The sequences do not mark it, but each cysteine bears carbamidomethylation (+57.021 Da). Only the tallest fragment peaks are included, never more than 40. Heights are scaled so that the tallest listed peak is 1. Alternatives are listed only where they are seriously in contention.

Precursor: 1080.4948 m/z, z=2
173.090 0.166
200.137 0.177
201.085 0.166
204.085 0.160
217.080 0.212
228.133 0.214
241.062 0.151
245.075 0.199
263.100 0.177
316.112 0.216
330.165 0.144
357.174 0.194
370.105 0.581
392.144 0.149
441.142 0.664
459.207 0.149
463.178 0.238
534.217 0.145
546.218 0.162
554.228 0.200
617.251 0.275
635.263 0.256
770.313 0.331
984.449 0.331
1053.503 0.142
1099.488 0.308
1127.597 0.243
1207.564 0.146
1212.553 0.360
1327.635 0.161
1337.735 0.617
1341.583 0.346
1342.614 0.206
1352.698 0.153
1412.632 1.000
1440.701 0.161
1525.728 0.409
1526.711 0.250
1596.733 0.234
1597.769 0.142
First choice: TAFDEAIAELDTLSEES[Formyl]YK
Estimated probability: 0.45
Not ruled out: TAFDEAIAELDTLS[Formyl]EESYK (0.40)
Same sequence; the site is what is uncertain.
Fragment annotation (first sequence):
173.090 0.166 (b2)
200.137 0.177 (?)
201.085 0.166 (?)
204.085 0.160 (?)
217.080 0.212 (?)
228.133 0.214 (?)
241.062 0.151 (?)
245.075 0.199 (?)
263.100 0.177 (?)
316.112 0.216 (int DEA)
330.165 0.144 (int LDT)
357.174 0.194 (?)
370.105 0.581 (?)
392.144 0.149 (int FDE)
441.142 0.664 (?)
459.207 0.149 (int ELDT)
463.178 0.238 (int AFDE)
534.217 0.145 (?)
546.218 0.162 (b5-H2O)
554.228 0.200 (?)
617.251 0.275 (b6-H2O)
635.263 0.256 (b6)
770.313 0.331 (y6)
984.449 0.331 (y8)
1053.503 0.142 (?)
1099.488 0.308 (y9)
1127.597 0.243 (?)
1207.564 0.146 (?)
1212.553 0.360 (y10)
1327.635 0.161 (?)
1337.735 0.617 (?)
1341.583 0.346 (y11)
1342.614 0.206 (?)
1352.698 0.153 (?)
1412.632 1.000 (y12)
1440.701 0.161 (?)
1525.728 0.409 (y13)
1526.711 0.250 (?)
1596.733 0.234 (y14)
1597.769 0.142 (?)

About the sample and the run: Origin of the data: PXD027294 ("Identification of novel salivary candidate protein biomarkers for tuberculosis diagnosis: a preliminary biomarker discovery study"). In terms of species, the sample is from Homo sapiens. Sample details: material: saliva. The protein sample was treated with trypsin for digestion. Spectra from Q Exactive, fragmentation method HCD.